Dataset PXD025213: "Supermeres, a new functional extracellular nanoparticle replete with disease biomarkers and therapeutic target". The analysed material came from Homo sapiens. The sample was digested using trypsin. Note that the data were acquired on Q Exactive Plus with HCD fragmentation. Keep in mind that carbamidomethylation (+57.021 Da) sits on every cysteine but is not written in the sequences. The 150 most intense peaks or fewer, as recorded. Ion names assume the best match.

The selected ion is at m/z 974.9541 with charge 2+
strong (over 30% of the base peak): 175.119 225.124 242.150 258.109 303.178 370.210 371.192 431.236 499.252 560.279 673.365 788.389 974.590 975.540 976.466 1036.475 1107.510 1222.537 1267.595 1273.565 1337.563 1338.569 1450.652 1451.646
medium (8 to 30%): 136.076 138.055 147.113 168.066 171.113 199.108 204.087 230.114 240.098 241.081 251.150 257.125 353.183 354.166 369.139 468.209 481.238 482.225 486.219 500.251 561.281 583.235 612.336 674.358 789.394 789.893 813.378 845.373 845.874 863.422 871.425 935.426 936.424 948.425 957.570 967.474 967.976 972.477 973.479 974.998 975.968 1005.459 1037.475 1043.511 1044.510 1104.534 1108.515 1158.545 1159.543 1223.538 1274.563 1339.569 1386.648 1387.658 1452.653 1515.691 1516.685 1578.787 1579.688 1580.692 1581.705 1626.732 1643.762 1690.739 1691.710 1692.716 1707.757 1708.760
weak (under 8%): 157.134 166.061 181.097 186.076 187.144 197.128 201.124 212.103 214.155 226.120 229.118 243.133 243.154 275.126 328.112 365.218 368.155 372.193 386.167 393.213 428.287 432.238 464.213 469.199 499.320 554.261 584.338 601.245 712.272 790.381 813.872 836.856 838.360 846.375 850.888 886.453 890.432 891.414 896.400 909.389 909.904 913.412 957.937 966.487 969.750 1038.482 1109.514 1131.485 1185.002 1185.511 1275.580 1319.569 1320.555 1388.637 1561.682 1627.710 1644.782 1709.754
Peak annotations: 175.119 (y1), 303.178 (y2), 431.236 (y3), 560.279 (y4), 673.365 (y5), 788.389 (y6), 935.426 (y7), 1036.475 (y8), 1107.510 (y9), 554.261 (y9++), 1222.537 (y10), 1337.563 (y11), 1450.652 (y12), 1579.688 (y13), 1707.757 (y14), 242.150 (b2), 370.210 (b3), 499.252 (b4), 612.336 (b5), 871.425 (y7-CH4SO), 972.477 (y8-CH4SO), 1043.511 (y9-CH4SO), 1158.545 (y10-CH4SO), 1273.565 (y11-CH4SO), 1386.648 (y12-CH4SO), 1515.691 (y13-CH4SO), 1561.682 (y13-H2O), 1643.762 (y14-CH4SO), 845.373 (y14-H2O++), 225.124 (b2-NH3), 353.183 (b3-NH3), 481.238 (b4-H2O), 482.225 (b4-NH3), 896.400 (b8-NH3), 214.155 (a2), 584.338 (a5), 201.124 (internal LD-CO), 229.118 (internal LD), 230.114 (internal QE-CO), 240.098 (internal QE-H2O), 243.133 (internal EL), 257.125 (internal QQ), 258.109 (internal QE), 368.155 (internal QQE-H2O), 371.192 (internal QEL), 386.167 (internal QQE), 486.219 (internal QELD), 243.154 (b2 13C), 372.193 (internal QEL 13C), 432.238 (y3 13C), 500.251 (b4 13C), 561.281 (y4 13C), 789.394 (y6 13C), 845.874 (y14-H2O++ 13C), 846.375 (y14-H2O++ 13C2), 936.424 (y7 13C), 973.479 (y8-CH4SO 13C), 1037.475 (y8 13C), 1038.482 (y8 13C2), 1044.510 (y9-CH4SO 13C), 1108.515 (y9 13C), 1109.514 (y9 13C2), 1159.543 (y10-CH4SO 13C), 1223.538 (y10 13C), 1274.563 (y11-CH4SO 13C), 1338.569 (y11 13C), 1339.569 (y11 13C2), 1387.658 (y12-CH4SO 13C), 1451.646 (y12 13C), 1452.653 (y12 13C2), 1516.685 (y13-CH4SO 13C), 1580.692 (y13 13C), 1581.705 (y13 13C2), 1708.760 (y14 13C), 1709.754 (y14 13C2)
Candidate peptides:
  LQQELDDATM(+15.99)DLEQQR, confident
Modifications: oxidation on M10 | Monoisotopic mass: 1947.8844 Da | Share of listed intensity explained: 67% | Backbone bonds with an ion: 14 of 15 | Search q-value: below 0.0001 | From protein: Myosin-14 (MYH14, Q7Z406) | Species: Homo sapiens | Order not shown by the fragments: L1-Q2